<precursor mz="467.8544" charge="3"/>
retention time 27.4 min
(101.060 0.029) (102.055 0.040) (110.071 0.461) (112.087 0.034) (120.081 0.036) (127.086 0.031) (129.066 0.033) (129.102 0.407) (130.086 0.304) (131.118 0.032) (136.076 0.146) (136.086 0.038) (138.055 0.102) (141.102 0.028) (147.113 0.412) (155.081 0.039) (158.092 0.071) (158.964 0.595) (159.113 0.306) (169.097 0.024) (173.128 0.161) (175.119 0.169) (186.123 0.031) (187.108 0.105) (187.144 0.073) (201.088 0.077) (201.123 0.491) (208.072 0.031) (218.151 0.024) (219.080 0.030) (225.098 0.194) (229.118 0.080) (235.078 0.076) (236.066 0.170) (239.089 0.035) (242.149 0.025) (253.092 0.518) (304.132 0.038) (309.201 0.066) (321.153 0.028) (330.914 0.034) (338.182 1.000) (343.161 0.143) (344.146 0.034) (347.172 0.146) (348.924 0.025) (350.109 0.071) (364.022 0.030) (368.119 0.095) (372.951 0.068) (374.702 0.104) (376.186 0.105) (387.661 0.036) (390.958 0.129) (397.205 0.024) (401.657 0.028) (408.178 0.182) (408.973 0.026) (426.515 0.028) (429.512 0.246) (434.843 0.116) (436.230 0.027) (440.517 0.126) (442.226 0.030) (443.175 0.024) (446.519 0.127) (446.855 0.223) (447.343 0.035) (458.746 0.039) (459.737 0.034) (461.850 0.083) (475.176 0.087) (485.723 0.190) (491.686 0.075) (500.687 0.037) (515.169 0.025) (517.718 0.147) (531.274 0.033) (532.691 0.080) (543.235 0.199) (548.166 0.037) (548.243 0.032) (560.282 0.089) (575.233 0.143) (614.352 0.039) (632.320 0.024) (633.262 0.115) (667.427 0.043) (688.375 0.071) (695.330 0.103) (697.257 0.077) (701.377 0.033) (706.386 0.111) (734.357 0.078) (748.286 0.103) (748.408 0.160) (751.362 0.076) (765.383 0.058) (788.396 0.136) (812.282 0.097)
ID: DHDYRDM[Oxidation]DYR
How sure: 99%
PTMs: oxidation on M7 | Molecular formula: C57H80N18O22S | Calculated mass: 1400.5415 Da | Bonds covered: 8 of 9 | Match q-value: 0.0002 | From protein: RNA-binding protein 10 (RBM10, P98175) | Position in protein: 33-42 | Neutral mass: 1400.541 Da | Order taken from the database: Y4-R5
Labelled peaks: [(110.071, "imm H"), (112.087, "imm R-NH3"), (136.076, "imm Y"), (158.092, "y1-NH3"), (175.119, "y1"), (225.098, "a2"), (253.092, "b2"), (321.153, "y2-NH3"), (338.182, "y2"), (344.146, "b5++"), (350.109, "b3-H2O"), (368.119, "b3"), (401.657, "b6++"), (429.512, "y9+++"), (446.519, "p-CH4SO+++"), (461.850, "p-H2O+++"), (475.176, "b7++"), (485.723, "y7-CH4SO++"), (517.718, "y7++"), (532.691, "b8++"), (543.235, "y8-CH4SO++"), (575.233, "y8++"), (697.257, "y5-H2O")]

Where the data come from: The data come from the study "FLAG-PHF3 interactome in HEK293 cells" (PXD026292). Sample species: Homo sapiens. Experimental condition: strain: HEK293T; material: cells (anti-FLAG immunoprecipitate); time: 48 h after transfection; extract: glycine eluate, trypsin digest. The proteins had been digested by trypsin. The mass spectrometer used was Q Exactive, with HCD as the fragmentation method.